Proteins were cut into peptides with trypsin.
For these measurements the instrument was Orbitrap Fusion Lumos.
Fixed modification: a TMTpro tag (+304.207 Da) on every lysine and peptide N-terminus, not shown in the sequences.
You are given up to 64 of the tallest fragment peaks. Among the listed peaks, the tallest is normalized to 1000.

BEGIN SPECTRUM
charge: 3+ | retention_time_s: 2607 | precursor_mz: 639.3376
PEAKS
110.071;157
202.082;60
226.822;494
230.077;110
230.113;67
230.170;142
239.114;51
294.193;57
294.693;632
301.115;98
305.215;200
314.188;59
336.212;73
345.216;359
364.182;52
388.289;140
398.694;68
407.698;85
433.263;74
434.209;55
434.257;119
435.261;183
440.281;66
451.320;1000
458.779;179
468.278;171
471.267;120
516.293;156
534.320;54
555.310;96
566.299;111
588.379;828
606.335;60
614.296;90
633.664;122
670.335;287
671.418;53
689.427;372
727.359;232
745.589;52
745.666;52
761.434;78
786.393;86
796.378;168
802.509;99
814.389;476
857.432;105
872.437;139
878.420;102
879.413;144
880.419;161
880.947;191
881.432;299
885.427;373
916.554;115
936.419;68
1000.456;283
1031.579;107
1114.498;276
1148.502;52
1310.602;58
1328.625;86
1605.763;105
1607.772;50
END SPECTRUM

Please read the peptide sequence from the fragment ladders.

Precursor (3+) at m/z 639.3376: neutral mass 1914.991 Da.

y series, read from the C-terminus, starting from water plus a proton (19.018):
y1 451.320: +432.302 = K(+304.21)
y2 588.379: +137.059 = H
y3 689.427: +101.048 = T
y4 802.509: +113.082 = L/I
y5 916.554: +114.045 = N
y6 1031.579: +115.025 = possibly D
How far from the last y ion to MH+? 884.42 = unidentified residues

b series, reading in from the N-terminus, initial value a proton (1.007):
b1 468.278: +467.271 = Y with the terminal +304.21
b2 555.310: +87.032 = S
b3 670.335: +115.025 = D
b4 727.359: +57.024 = G
b5 814.389: +87.030 = S
b6 885.427: +71.038 = A
b7 1000.456: +115.029 = possibly D
b8 1114.498: +114.042 = N
b10 1328.625: +214.127 = possibly L/I + T
From the last b ion to the whole peptide (MH+ - H2O): 569.36 = possibly H + K(+304.21)

These steps get as far as YSDGSA{115.029}NLTHK, leaving the gaps open. Each L may be isoleucine.

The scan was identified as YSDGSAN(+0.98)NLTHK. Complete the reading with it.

- N(+0.98): calculated 115.027, observed 115.029
Its calculated mass is 1914.993 Da, and the precursor gives 1914.991.

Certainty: very strong, 99%
Assigned peaks:
451.320 y1
588.379 y2
294.693 y2^2
689.427 y3
345.216 y3^2
802.509 y4
916.554 y5
458.779 y5^2
1031.579 y6
516.293 y6^2
468.278 b1
555.310 b2
670.335 b3
727.359 b4
814.389 b5
885.427 b6
1000.456 b7
1114.498 b8
1328.625 b10
671.418 y3-H2O
336.212 y3-H2O^2
796.378 b5-H2O
440.281 a1
786.393 a5
857.432 a6
633.664 p-NH3^3
202.082 internal N(+0.98)N-CO
230.077 internal N(+0.98)N
239.114 internal TH
301.115 internal AN(+0.98)N
110.071 imm(H)
305.215 tag ion